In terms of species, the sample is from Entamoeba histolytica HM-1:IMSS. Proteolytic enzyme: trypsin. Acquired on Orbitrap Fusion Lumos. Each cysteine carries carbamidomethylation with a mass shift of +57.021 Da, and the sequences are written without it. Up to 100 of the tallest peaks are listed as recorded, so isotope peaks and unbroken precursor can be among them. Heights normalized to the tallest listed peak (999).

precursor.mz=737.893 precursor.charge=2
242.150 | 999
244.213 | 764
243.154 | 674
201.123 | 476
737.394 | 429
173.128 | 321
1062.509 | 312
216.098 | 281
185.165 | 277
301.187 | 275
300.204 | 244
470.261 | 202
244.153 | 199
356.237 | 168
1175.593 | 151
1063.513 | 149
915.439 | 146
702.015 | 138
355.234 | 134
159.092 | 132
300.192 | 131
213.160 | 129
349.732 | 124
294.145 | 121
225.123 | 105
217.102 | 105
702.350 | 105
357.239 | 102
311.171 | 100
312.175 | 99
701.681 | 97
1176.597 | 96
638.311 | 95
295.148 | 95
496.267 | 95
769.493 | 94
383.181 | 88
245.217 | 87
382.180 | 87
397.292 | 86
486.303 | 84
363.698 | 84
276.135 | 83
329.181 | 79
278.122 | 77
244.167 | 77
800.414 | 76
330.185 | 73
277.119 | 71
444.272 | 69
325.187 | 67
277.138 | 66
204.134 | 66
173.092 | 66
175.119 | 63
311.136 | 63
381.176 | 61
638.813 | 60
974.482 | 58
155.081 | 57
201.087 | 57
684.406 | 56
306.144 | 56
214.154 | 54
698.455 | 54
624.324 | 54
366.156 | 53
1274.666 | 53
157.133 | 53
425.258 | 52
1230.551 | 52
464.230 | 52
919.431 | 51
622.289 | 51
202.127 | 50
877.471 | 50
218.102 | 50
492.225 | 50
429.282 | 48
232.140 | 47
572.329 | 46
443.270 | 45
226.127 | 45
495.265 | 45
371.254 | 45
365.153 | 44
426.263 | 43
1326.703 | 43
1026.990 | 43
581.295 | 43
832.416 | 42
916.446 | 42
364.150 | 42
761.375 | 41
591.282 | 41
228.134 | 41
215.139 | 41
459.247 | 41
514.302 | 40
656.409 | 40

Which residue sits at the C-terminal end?
K = lysine.

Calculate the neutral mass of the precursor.
In daltons, 1473.771, from (m/z − 1.00728) × 2.

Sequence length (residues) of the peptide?
It has 13 residues.

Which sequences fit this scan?
SIVIFDTTQPEPK
Certainty: 0.99

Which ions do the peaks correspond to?
a2 (173.128); b2 (201.123); b2 iso1 (202.127); y2 (244.167); b3 (300.192); y4 (470.261); y5-NH3 (581.295); y7 (800.414); b8 (877.471); y8 (915.439); y8 iso1 (916.446); y9 (1062.509); y9 iso1 (1063.513); y10 (1175.593); y10 iso1 (1176.597); y11 (1274.666)